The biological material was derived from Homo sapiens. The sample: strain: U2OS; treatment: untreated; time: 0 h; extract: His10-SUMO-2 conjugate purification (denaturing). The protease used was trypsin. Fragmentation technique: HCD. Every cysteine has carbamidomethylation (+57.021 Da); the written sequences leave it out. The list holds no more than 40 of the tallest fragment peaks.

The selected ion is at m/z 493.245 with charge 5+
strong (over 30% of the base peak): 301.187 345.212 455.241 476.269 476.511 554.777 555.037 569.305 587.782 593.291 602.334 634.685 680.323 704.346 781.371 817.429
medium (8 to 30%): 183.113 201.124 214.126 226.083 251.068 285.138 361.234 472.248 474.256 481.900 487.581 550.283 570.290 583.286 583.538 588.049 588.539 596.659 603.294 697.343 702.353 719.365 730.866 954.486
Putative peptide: LDQ[Deamidated]KEDGSKYETIHLTEEPTK
Match confidence: moderate, 80%
Could also be: LDQKEDGSKYETIHLTEEPTK at M+1 - very low, 10%
Protein match: Activity-dependent neuroprotector homeobox protein (ADNP, Q9H2P0)
Position in protein: 927-947
Precursor neutral mass: 2461.189 Da
Annotated peaks, assuming the first: 201.12: a_2, 345.21: y_3, 474.26: y_4, 487.58: y_12+++, 603.29: y_5, 702.35: y_18+++, 704.35: y_6, 730.87: y_12++, 817.43: y_7, 954.49: y_8